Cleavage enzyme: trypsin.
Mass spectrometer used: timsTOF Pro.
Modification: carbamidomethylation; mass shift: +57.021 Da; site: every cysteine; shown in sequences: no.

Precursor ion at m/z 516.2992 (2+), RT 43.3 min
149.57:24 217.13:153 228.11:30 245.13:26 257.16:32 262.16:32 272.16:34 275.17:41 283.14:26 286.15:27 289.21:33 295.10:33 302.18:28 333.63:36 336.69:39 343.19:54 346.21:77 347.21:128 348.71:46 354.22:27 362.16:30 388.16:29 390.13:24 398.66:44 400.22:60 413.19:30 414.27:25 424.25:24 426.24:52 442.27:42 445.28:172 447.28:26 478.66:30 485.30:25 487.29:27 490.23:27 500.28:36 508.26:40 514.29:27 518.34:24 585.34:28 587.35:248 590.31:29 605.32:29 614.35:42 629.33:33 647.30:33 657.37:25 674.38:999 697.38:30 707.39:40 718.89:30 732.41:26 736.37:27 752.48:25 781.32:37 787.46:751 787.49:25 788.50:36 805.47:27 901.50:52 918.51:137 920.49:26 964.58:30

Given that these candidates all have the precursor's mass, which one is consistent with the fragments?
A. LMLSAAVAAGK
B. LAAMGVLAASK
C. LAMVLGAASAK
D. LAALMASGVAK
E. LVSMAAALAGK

Answer: A

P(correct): 99%
Interpreted peaks: y8 = 674.38, y9 = 787.46, y7 = 587.35, y5 = 445.28, a2 = 217.13, y10 = 918.51, y4 = 346.21, y3 = 275.17, internal LSA = 272.16, y3-18 = 257.16, b2 = 245.13, y8-17 = 657.37